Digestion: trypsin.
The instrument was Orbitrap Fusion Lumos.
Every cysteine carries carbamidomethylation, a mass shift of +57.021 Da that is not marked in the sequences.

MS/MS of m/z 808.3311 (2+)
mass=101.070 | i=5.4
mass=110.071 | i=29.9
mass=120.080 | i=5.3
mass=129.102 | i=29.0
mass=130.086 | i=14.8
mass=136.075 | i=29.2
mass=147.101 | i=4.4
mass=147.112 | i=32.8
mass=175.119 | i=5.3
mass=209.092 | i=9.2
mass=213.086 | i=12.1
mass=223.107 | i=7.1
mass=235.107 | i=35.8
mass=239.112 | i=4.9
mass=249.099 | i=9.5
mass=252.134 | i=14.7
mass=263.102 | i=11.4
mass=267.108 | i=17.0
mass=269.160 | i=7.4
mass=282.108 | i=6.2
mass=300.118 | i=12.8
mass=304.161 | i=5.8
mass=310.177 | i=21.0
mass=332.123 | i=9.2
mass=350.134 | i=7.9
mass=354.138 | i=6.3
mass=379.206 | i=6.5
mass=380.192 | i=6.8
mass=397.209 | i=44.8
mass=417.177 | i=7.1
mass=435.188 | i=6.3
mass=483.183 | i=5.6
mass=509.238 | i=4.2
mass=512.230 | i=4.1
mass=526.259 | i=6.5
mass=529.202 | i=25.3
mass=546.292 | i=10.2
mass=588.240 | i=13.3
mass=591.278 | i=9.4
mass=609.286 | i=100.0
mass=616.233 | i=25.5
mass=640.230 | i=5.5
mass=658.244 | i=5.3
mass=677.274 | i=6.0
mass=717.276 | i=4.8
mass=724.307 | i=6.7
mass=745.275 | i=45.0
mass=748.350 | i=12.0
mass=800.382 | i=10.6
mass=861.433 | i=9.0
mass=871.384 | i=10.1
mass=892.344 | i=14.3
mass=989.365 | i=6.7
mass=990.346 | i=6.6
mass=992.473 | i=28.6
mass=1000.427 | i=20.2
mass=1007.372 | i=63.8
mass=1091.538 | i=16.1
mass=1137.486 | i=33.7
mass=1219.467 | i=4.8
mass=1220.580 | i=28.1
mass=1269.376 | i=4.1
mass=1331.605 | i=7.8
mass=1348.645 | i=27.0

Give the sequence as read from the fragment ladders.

Neutral mass 1614.648 Da (precursor m/z 808.3311, 2+).

y series, C-terminal residue first, counted from water plus a proton (19.018):
y1 147.112: +128.094 = K
y2 310.177: +163.065 = Y
y3 397.209: +87.032 = S
y4 512.230: +115.021 = D
y5 609.286: +97.056 = P
y6 724.307: +115.021 = D
y7 871.384: +147.077 = F
y8 1000.427: +129.043 = E
y9 1137.486: +137.059 = H
Delta (MH+ - last y): 478.17 = an unresolved gap

b ladder, read from the N-terminal end, beginning with a proton (1.007):
b2 263.102: +262.095 = a gap that could be D + F, or M + M
b3 350.134: +87.032 = S
b5 616.233: +266.099 = a gap that could be E + H
b6 745.275: +129.042 = E
b7 892.344: +147.069 = F
b8 1007.372: +115.028 = D
b10 1219.467: +212.095 = a gap that could be D + P
Whole peptide (MH+, less water) minus the last b ion: 378.18 = an unresolved gap

Across the two ladders, b 350.134 to the complement of y 1137.486: 129.04 = E

Result: [262.095]SEHEFDPDSYK, incomplete where a mass is shown.

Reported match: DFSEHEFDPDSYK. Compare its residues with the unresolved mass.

The gap of 262.095 is DF, calculated 262.095.
The peptide's calculated mass is 1614.647 Da.

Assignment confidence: very strong
Peaks accounted for: y5 (609.286), b8 (1007.372), b6 (745.275), y3 (397.209), a2 (235.107), y9 (1137.486), y1 (147.112), imm H (110.071), imm Y (136.075), y1-H2O (129.102), b5 (616.233), internal HEFD (529.202), y2 (310.177), y8 (1000.427), internal EH (267.108), y1-NH3 (130.086), b7 (892.344), a5 (588.240), internal PDS (300.118), internal DP (213.086), b2 (263.102), y7 (871.384), internal EH-H2O (249.099), y5-H2O (591.278), b3-H2O (332.123), b3 (350.134), y6 (724.307), b8-H2O (989.365), internal SEH (354.138), internal PDS-H2O (282.108), y11^2+ (677.274), internal SEHE (483.183), imm F (120.080), internal EH-CO (239.112), b10 (1219.467), y4 (512.230)